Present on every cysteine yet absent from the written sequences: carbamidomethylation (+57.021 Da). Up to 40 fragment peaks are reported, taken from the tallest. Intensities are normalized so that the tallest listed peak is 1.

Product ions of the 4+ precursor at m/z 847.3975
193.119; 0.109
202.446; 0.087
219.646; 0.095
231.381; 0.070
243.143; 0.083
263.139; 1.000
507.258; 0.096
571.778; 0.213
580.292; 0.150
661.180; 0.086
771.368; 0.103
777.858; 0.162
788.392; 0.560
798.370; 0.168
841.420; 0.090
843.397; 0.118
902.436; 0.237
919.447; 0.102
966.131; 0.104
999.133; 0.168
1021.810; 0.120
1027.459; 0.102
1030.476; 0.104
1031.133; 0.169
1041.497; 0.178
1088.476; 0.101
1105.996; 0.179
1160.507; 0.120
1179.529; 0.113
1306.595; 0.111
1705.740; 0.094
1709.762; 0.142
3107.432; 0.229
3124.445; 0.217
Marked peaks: b4^2+ at 243.143, y2 at 263.139, b9-17^2+ at 507.258, b10-17^2+ at 571.778, b10^2+ at 580.292, b7-17 at 771.368, b7 at 788.392, b8 at 902.436, b17^2+ at 919.447, b27^3+ at 966.131, y19^2+ at 1027.459, y21-17^2+ at 1105.996, y12 at 1306.595, b16 at 1709.762, b29-17 at 3107.432, b29 at 3124.445
Possible peptides:
  RKEASTDNKESSSSSDKKDSKGNKGEDNNPF: fairly high
PTMs: none
Precursor mass error: -0.3 ppm
Share of listed intensity explained: 63%
Backbone bonds with an ion: 10 of 30
Species: Caenorhabditis elegans
Measured neutral mass: 3385.561 Da

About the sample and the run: Sample organism: Caenorhabditis elegans. Recorded for this sample: strain: syp-4::ha(ie29); gfp::cosa-1(meIs8); genotype: HA-tagged SYP-4, GFP-tagged COSA-1; material: meiotic nuclei from germline; time: young adult (48 hours after L1); medium: peptone-enriched nematode growth medium with E. coli OP50; treatment: bait: anti-HA antibody (SYP-4::HA); extract: anti-HA immunoprecipitation, in-gel digestion. Protease for the digest: chymotrypsin.